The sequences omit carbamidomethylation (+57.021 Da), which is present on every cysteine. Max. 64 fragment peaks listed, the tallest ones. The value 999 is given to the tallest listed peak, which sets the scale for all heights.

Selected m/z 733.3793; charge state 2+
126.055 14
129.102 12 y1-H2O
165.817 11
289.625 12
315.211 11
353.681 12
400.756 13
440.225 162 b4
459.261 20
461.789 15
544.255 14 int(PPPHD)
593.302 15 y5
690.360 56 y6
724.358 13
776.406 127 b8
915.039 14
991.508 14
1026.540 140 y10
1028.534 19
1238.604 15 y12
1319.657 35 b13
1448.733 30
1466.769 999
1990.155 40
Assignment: ARPDPAPAPPPHDK
How sure: strong, 90%
Calculated mass: 1464.7474 Da | Precursor mass error: -2.3 ppm | Matched intensity: 32% | Bonds covered: 5 of 13 | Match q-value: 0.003 | From protein: Ets DNA-binding protein pokkuri (LOC113508426, A0A7E5X3N8) | Stretches of unproven order: A1-R2, P3-D4, P5-A8, P10-D13

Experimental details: Species listed for the study: Spodoptera frugiperda and Trichoplusia ni. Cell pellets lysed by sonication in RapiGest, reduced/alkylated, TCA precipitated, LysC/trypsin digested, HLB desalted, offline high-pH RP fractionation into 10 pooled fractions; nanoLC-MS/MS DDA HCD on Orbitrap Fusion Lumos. Sample conditions: strain: High Five; material: cells; extract: tryptic peptides, high pH reversed-phase prefractionated; method: MaxQuant Andromeda peak list, HCD FTMS. The peptides come from proteins digested with trypsin. Where isotope peaks gave a fragment's charge, it was converted to its singly charged m/z.